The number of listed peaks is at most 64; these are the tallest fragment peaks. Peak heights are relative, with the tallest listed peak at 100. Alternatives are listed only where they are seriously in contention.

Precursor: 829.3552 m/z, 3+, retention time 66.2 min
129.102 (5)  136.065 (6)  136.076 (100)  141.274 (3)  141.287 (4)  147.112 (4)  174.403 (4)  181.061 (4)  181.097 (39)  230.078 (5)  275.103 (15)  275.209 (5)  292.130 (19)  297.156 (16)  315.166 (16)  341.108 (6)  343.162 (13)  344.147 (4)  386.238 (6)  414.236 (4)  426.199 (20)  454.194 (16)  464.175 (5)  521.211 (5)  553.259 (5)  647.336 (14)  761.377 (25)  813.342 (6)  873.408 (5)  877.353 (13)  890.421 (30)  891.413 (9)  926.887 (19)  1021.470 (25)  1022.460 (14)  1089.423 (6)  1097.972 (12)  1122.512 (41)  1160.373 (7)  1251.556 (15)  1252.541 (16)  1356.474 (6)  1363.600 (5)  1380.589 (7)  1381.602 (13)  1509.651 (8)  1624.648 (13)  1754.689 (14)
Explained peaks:
129.102  y1-18
136.076  imm Y
147.112  y1
230.078  internal-GDG
275.103  b2-17
275.209  y2
292.130  b2
315.166  y5-18^2
343.162  internal-GDGI
344.147  internal-VED
386.238  y3-18
464.175  b4
647.336  y5
761.377  y6
873.408  y7-17
877.353  y14^2
890.421  y7
926.887  y15^2
1021.470  y8
1089.423  b10-17
1097.972  y19^2
1122.512  y9
1251.556  y10
1380.589  y11
1509.651  y12
1624.648  y13
Candidate: YQGDGIVEDEEETMENNEEKK (0.99)
PTMs: none
Elemental formula: C101H156N26O45S
Monoisotopic mass: 2485.0439 Da
Precursor mass error: -0.0 ppm
Protein: Bcl-2-associated transcription factor 1 (BCLAF1, Q9NYF8)
Species: Homo sapiens
Observed mass: 2485.044 Da

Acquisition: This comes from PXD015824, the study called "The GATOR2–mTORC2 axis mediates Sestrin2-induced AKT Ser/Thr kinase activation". Species of origin: Homo sapiens. Experimental condition: strain: HepG2; material: cell lysate; extract: anti-Flag pull-down; time: 24 h after adenovirus. Protein cleavage by trypsin. Recorded with HCD fragmentation (instrument: Orbitrap Fusion).